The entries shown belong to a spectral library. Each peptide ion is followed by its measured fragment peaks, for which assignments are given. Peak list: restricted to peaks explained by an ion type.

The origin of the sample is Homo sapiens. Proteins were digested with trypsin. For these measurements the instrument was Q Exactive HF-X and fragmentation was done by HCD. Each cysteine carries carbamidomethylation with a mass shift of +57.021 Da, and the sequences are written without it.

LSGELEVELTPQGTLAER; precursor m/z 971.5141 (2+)
173.129 60 a2+
175.120 219 y1+
201.124 155 b2+
240.135 98 b3-H2O+
274.104 203 internal-SGE
359.196 92 a4+
369.176 122 b4-H2O+
375.200 76 y3+
387.190 332 b4+
500.279 93 b5+
601.323 64 a6+
611.304 74 b6-H2O+
629.317 141 b6+
646.360 82 y6+
728.387 88 b7+
857.430 79 b8+
858.431 86 b8+ 13C
871.467 999 y8+
954.504 115 y9-H2O+
1085.601 308 y10+
1086.605 334 y10+ 13C
1214.643 459 y11+
1215.646 531 y11+ 13C
1313.716 243 y12+
1314.714 377 y12+ 13C
1442.767 144 y13+
1443.761 240 y13+ 13C
Estimated confidence: confident, 99%

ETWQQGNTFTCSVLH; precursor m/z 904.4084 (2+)
110.072 168 Imm-H
120.082 168 Imm-F
156.077 396 y1+
159.092 999 Imm-W
213.088 144 b2-H2O+
269.162 218 y2+
399.168 247 b3-H2O+
416.194 117 internal-TWQ
455.267 104 y4+
615.297 127 y5+
716.346 164 y6+
863.415 116 y7+
964.450 86 y8+
1118.512 77 y10-NH3+
1135.526 210 y10+
1136.527 288 y10+ 13C
1246.562 164 y11-NH3+
1247.564 201 y11-NH3+ 13C
Estimated confidence: confident, 99%